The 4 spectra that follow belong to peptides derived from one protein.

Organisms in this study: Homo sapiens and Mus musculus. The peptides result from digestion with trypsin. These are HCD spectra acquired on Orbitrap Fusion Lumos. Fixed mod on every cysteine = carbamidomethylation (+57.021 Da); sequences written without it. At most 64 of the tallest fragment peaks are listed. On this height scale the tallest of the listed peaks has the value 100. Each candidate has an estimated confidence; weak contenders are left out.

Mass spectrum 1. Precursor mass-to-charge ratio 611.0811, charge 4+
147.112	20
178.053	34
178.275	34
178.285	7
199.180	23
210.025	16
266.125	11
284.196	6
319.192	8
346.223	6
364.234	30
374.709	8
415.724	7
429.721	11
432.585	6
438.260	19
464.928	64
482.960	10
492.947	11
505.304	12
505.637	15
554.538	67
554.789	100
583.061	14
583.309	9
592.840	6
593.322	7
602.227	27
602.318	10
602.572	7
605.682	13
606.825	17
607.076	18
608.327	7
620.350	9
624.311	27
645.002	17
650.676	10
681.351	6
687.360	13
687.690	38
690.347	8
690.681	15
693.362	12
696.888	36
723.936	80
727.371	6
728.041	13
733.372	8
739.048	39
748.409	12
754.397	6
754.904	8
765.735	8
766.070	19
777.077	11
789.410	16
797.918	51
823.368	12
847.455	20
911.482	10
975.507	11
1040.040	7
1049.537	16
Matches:
1. LLHQQQVSDQRFQTSRQTIK 99%
Peaks accounted for:
147.112,y1 +K
696.888,y11 2+
464.928,y11 3+
754.397,y12 2+ +D
797.918,y13 2+ +S
847.455,y14 2+ +V
911.482,y15 2+ +Q
975.507,y16 2+ +Q
650.676,y16 3+
693.362,y17 3+ +Q
739.048,y18 3+ +H
554.538,y18 4+
364.234,b3 +LLH
620.350,b5 +QQ
748.409,b6 +Q
374.709,b6 2+
1049.537,b9 +VSD
728.041,b18 3+
765.735,b19 3+ +I
789.410,y13-NH3 2+
346.223,b3-H2O
199.180,a2
606.825,precursor-NH3 4+
554.789,y18 4+ isotope
607.076,precursor-NH3 4+ isotope
754.904,y12 2+ isotope
766.070,b19 3+ isotope

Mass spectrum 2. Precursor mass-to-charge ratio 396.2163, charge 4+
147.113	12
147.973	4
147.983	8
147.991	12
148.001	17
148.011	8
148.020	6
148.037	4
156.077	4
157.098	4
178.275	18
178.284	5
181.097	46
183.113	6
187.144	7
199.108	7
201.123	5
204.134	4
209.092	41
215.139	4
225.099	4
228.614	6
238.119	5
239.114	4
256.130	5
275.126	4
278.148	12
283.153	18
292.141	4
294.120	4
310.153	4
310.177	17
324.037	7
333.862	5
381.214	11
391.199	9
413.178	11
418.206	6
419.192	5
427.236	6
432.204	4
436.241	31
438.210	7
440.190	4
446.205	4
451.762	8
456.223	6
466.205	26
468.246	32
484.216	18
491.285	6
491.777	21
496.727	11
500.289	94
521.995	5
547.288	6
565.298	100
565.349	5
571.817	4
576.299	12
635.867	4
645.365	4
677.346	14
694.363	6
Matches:
1. SSHTAVPTRVNREK 99%
Peaks accounted for:
147.113,y1 +K
645.365,y5
451.762,y7 2+ +TR
500.289,y8 2+ +P
333.862,y8 3+
635.867,y11 2+ +TAV
413.178,b4
484.216,b5 +A
391.199,b8 2+ +VPT
436.241,b12 3+
491.285,y8-H2O 2+
491.777,y8-NH3 2+
294.120,b3-H2O
466.205,b5-H2O
456.223,a5
292.141,int(HTA-H2O)
310.153,int(HTA)

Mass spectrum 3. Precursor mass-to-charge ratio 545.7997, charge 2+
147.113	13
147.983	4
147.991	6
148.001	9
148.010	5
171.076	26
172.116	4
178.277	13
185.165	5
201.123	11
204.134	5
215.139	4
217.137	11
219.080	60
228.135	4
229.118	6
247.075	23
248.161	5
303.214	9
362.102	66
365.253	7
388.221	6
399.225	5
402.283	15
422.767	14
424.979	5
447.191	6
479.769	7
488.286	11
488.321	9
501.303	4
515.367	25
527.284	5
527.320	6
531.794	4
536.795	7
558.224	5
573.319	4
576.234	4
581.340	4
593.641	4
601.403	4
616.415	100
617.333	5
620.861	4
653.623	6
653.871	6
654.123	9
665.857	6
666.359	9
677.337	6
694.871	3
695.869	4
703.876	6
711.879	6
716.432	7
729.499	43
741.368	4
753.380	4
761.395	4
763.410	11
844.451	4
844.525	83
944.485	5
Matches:
1. DMDITLVRK 99%
Peaks accounted for:
147.113,y1 +K
303.214,y2 +R
402.283,y3 +V
515.367,y4 +L
616.415,y5 +T
729.499,y6 +I
365.253,y6 2+
844.525,y7 +D
422.767,y7 2+
488.286,y8 2+ +M
247.075,b2 +DM
362.102,b3 +D
576.234,b5 +IT
944.485,b8 +LVR
479.769,y8-NH3 2+
558.224,b5-H2O
219.080,a2
536.795,precursor-H2O 2+
201.123,int(DI-CO)
215.139,int(IT)
229.118,int(DI)

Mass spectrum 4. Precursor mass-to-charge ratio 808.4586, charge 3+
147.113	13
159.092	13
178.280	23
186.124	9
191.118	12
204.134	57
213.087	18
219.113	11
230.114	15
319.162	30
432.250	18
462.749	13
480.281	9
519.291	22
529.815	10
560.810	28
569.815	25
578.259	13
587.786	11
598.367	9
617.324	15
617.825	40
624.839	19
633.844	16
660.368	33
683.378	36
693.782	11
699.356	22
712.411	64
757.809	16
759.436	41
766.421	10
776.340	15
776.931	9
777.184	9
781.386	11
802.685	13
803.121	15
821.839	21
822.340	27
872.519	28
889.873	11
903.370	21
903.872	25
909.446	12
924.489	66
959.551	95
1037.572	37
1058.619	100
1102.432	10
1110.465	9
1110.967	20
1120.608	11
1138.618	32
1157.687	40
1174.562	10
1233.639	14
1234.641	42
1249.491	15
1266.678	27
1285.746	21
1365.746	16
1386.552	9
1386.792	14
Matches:
1. RLQVTNPDLTQVVSLVVEREK 99%
Peaks accounted for:
147.113,y1 +K
660.368,y5
759.436,y6 +V
872.519,y7 +L
959.551,y8 +S
480.281,y8 2+
1058.619,y9 +V
529.815,y9 2+
1157.687,y10 +V
1285.746,y11 +Q
1386.792,y12 +T
598.367,b5
712.411,b6 +N
924.489,b8 +PD
462.749,b8 2+
1037.572,b9 +L
519.291,b9 2+
1138.618,b10 +T
569.815,b10 2+
1266.678,b11 +Q
633.844,b11 2+
1365.746,b12 +V
683.378,b12 2+
191.118,b3-NH3 2+
1120.608,b10-H2O
560.810,b10-H2O 2+
624.839,b11-H2O 2+
213.087,int(PD)
230.114,int(TQ)

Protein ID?
Centlein (CNTLN, Q9NXG0, Homo sapiens).

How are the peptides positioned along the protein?
RLQVTNPDLTQVVSLVVEREK (132-152), DMDITLVRK (321-329), SSHTAVPTRVNREK (955-968), LLHQQQVSDQRFQTSRQTIK (1019-1038).

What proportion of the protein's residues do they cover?
Residue count: 64 covered of 1405 total (5%).